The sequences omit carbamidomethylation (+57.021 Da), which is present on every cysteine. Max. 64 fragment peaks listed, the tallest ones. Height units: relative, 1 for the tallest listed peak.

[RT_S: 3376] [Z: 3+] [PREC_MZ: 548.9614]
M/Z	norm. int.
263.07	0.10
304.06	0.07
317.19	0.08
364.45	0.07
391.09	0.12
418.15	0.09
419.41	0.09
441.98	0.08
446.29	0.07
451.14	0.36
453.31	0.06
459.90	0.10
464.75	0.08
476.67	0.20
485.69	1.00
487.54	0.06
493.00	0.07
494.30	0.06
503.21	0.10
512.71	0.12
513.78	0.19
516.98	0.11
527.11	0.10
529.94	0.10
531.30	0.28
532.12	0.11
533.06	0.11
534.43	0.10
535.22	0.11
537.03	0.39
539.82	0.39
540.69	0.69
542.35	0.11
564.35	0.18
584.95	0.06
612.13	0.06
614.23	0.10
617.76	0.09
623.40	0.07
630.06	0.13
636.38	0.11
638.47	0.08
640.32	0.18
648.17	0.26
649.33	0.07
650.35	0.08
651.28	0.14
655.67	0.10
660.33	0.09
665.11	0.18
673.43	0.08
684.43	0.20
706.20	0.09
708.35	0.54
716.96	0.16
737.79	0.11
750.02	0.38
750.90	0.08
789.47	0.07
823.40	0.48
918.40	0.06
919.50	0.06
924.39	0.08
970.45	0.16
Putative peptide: IVAENLSEEEITGLK (very high)
Molecular formula: C71H121N17O27
Backbone bonds with an ion: 10 of 14
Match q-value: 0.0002
Observed mass: 1643.862 Da
Peak identities: 317.19 is y3+; 418.15 is y4+; 531.30 is y5+; 660.33 is y6+; 789.47 is y7+; 918.40 is y8+; 459.90 is y8++; 503.21 is y9++; 716.96 is y13++; 527.11 is b5+; 640.32 is b6+; 364.45 is b7++; 614.23 is b11++; 665.11 is b12++; 750.02 is b14++; 494.30 is y9-H2O++; 623.40 is b6-NH3+; 684.43 is b13-H2O++; 532.12 is y5+ isotope

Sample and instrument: Digestion of the proteins employed trypsin. Peptides were fragmented with CID. Low-resolution MS/MS; allow 0.5 m/z on fragment masses.